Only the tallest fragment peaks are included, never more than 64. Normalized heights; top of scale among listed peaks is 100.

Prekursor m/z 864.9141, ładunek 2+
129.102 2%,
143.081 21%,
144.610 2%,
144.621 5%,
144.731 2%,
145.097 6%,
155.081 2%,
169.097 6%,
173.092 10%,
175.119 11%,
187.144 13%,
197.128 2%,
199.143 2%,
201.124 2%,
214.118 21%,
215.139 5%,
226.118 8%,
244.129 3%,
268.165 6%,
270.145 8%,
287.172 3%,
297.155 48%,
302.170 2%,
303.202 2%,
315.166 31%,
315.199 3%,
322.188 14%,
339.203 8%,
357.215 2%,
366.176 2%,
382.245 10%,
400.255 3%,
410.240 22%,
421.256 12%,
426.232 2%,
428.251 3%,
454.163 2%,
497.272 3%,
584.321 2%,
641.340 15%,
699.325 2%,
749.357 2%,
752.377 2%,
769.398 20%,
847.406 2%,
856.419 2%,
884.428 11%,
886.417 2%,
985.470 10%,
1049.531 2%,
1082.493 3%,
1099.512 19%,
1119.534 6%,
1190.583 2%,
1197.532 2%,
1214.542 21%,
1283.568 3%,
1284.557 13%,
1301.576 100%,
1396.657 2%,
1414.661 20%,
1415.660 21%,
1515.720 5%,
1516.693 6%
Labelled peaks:
ion	m/z
y1 +R	175.119
y2 +F	322.188
y3 +V	421.256
y4 +Y	584.321
y5 +G	641.340
y6 +Q	769.398
y7 +D	884.428
y8 +T	985.470
y9 +N	1099.512
y10 +D	1214.542
y11 +S	1301.576
y12 +I	1414.661
y13 +T	1515.720
b2 +AA	143.081
b3 +A	214.118
b4 +T	315.166
b5 +I	428.251
y6-NH3	752.377
y9-NH3	1082.493
y11-H2O	1283.568
y11-NH3	1284.557
y12-H2O	1396.657
y12-NH3^2	699.325
y13-H2O^2	749.357
b4-H2O	297.155
b5-H2O	410.240
b6-H2O	497.272
a4	287.172
a5	400.255
internal-AT-CO	145.097
internal-AT-H2O	155.081
internal-AT	173.092
internal-TI-CO	187.144
internal-TI-H2O	197.128
internal-IS	201.124
internal-TI	215.139
internal-AAT-H2O	226.118
internal-AAT	244.129
internal-TIS	302.170
internal-AATI	357.215
y12+i	1415.660
Rank 1: AAATISDNTDQGYVFR - high, 99%
Modifications: none; Elemental formula: C74H113N21O27; Explained intensity: 86%; Observed mass: 1727.814 Da; Order not shown by the fragments: none

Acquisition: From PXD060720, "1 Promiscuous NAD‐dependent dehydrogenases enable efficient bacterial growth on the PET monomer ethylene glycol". The sample under study is from Paracoccus denitrificans SD1. Conditions of this sample: material: cells. Enzyme used for proteolysis: trypsin. The instrument in this experiment was Orbitrap Exploris 480; ions were fragmented by HCD.